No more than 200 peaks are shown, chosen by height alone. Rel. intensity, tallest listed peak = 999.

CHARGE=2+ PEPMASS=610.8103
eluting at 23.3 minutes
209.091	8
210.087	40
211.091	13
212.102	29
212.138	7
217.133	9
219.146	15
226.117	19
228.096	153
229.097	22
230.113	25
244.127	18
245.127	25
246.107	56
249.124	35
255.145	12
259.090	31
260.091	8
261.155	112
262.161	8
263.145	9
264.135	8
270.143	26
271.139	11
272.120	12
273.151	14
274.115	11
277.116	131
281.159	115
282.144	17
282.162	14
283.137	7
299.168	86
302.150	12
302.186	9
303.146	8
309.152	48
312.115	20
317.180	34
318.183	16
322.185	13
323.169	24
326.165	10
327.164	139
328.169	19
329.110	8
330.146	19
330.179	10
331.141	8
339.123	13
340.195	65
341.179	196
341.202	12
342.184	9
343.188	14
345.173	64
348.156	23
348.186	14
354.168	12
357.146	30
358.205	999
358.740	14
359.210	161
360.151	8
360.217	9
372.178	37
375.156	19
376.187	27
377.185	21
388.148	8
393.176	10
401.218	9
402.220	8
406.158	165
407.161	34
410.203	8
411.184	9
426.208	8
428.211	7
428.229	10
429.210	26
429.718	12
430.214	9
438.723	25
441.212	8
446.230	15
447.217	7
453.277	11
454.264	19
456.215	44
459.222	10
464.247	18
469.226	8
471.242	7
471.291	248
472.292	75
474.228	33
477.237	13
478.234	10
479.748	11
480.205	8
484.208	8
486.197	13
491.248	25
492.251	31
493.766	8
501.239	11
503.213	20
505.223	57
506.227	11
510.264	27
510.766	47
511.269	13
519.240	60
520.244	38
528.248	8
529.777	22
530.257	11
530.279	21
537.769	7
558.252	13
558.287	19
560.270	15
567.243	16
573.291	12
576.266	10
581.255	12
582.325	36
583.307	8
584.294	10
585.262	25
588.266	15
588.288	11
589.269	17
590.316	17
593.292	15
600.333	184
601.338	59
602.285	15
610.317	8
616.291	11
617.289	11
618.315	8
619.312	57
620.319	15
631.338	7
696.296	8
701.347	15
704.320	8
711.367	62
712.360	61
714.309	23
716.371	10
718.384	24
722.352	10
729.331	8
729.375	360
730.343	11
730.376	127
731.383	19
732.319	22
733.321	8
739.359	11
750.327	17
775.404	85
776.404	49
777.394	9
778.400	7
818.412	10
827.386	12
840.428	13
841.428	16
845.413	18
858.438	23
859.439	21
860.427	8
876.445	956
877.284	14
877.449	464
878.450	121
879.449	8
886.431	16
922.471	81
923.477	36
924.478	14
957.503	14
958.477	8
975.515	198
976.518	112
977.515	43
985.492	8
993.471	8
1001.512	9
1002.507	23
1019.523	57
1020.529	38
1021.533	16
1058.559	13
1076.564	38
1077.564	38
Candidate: GSTVFEELPNK (very high)
Modifications: none; Calculated mass: 1219.6085 Da; Backbone bonds with an ion: 8 of 10; Protein's organism: Mus musculus; Residues whose order the peaks leave open: G1-S2, N10-K11
Marked peaks: 212.102 -> int. PN, 228.096 -> b3-H2O, 229.097 -> b3-H2O isotope, 244.127 -> y2-NH3, 246.107 -> b3, 249.124 -> int. FE-CO, 259.090 -> int. EE, 260.091 -> int. EE isotope, 261.155 -> y2, 262.161 -> y2 isotope, 277.116 -> int. FE, 317.180 -> a4, 318.183 -> a4 isotope, 327.164 -> b4-H2O, 328.169 -> b4-H2O isotope, 340.195 -> y3-H2O, 341.179 -> y3-NH3, 341.202 -> y3-H2O isotope, 342.184 -> y3-NH3 isotope, 345.173 -> b4, 358.205 -> y3, 359.210 -> y3 isotope, 372.178 -> int. EEL, 376.187 -> int. VFE, 388.148 -> int. FEE-H2O, 406.158 -> int. FEE, 407.161 -> int. FEE isotope, 429.718 -> y7-H2O^2+, 438.723 -> y7^2+, 453.277 -> y4-H2O, 454.264 -> y4-NH3, 464.247 -> a5, 469.226 -> int. EELP, 471.291 -> y4, 472.292 -> y4 isotope, 474.228 -> b5-H2O, 479.748 -> y8-NH3^2+, 492.251 -> b5, 519.240 -> int. FEEL, 520.244 -> int. FEEL isotope, 529.777 -> y9-H2O^2+, 530.279 -> y9-H2O^2+ isotope, 573.291 -> y10-H2O^2+, 582.325 -> y5-H2O, 583.307 -> y5-NH3, 600.333 -> y5, 601.338 -> y5 isotope, 602.285 -> precursor-NH3^2+, 711.367 -> y6-H2O, 712.360 -> y6-NH3, 729.375 -> y6, 730.376 -> y6 isotope, 731.383 -> y6 2nd isotope, 732.319 -> b7-H2O, 733.321 -> b7-H2O isotope, 750.327 -> b7, 845.413 -> b8-H2O, 858.438 -> y7-H2O, 859.439 -> y7-H2O isotope, 876.445 -> y7, 877.449 -> y7 isotope, 878.450 -> y7 2nd isotope, 879.449 -> y7 3rd isotope, 957.503 -> y8-H2O, 958.477 -> y8-NH3, 975.515 -> y8, 976.518 -> y8 isotope, 977.515 -> y8 2nd isotope, 1058.559 -> y9-H2O, 1076.564 -> y9, 1077.564 -> y9 isotope

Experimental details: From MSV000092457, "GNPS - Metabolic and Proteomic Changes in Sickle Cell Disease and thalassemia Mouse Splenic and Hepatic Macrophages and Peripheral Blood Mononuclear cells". This one is from Mus musculus. Experimental condition: material: spleen macrophages; health: beta-thalassemia; genotype: Hbbth3/+ (heterozygous beta1/beta2 globin deletion). The peptides result from digestion with trypsin. Recorded on timsTOF Pro 2.